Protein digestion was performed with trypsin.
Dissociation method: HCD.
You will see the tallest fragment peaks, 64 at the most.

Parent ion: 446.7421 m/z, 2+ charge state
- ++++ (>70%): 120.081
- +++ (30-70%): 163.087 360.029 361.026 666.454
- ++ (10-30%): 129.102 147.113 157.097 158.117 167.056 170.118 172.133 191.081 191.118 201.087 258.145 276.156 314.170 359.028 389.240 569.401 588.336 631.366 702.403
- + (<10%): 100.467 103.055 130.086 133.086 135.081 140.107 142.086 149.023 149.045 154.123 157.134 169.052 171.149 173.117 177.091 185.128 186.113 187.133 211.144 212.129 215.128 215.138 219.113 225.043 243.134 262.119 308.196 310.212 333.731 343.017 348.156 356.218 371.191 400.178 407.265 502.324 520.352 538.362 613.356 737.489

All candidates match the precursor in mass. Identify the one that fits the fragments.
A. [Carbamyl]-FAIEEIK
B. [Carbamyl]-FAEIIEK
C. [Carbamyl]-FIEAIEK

[Carbamyl]-FAEIIEK (B). The counts of b and y ions that match are 6 for A, 8 for B and 5 for C.

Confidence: 0.90
Annotated peaks:
immonium F: 120.081
a1: 163.087
y1-H2O: 129.102
y6: 702.403
b1: 191.081
y1: 147.113
y5: 631.366
y3: 389.240
y2: 276.156
internal-AEI: 314.170
y2-H2O: 258.145
y1-NH3: 130.086
y4: 502.324
b2: 262.119
internal-EII: 356.218
y5-H2O: 613.356